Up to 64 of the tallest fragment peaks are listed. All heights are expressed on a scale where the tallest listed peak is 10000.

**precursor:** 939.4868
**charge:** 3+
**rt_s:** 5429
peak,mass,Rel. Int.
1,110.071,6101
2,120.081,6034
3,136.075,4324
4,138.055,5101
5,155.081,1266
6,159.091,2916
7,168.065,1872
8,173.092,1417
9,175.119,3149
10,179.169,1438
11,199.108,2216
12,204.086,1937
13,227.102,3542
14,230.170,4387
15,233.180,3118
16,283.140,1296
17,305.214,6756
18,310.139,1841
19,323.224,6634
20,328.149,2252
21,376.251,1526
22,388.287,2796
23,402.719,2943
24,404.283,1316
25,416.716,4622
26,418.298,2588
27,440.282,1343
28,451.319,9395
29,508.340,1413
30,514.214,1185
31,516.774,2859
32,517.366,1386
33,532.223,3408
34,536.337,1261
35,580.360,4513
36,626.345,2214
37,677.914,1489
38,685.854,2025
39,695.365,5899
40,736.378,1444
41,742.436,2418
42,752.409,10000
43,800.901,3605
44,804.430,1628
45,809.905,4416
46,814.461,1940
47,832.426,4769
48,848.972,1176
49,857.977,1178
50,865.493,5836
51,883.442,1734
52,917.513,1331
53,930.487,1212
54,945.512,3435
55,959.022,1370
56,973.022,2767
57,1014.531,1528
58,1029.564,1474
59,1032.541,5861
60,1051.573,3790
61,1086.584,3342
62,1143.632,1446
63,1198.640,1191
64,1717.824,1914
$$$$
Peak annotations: 451.319 is y(1) +K(tmtpro) | 580.360 is y(2) +E | 752.409 is y(4) +GN(deam) | 865.493 is y(5) +L | 1051.573 is y(6) +W | 1198.640 is y(7) +F | 695.365 is b(4) | 832.426 is b(5) +H | 416.716 is b(5) 2+ | 945.512 is b(6) +L | 1032.541 is b(7) +S | 516.774 is b(7) 2+ | 809.905 is b(13) 2+ | 883.442 is b(14) 2+ +F | 1014.531 is b(7)-H2O | 685.854 is b(11)-H2O 2+ | 736.378 is b(12)-H2O 2+ | 800.901 is b(13)-H2O 2+ | 804.430 is a(5) | 917.513 is a(6) | 199.108 is int PT | 110.071 is immonium H | 120.081 is immonium F | 159.091 is immonium W | 305.214 is intact tag
Peptide call: (tmtpro)-EGFGHLSPTGTTEFWLGN(deam)EK(tmtpro)
How sure: 98%
Modifications: a TMTpro tag on the N-terminus, deamidation on N18 and a TMTpro tag on K20 | Monoisotopic mass: 2815.4314 Da | Explained intensity: 54% | Cleavages seen: 10 of 19 | Protein match: Fibrinogen gamma chain (FGG, P02679) | Organism: Homo sapiens | Residues whose order the peaks leave open: E1-G4, P8-E13, G17-N18

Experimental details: The sample was prepared from Homo sapiens. Digestion protease: trypsin. Mass spectrometer Orbitrap Exploris 480, fragmentation HCD.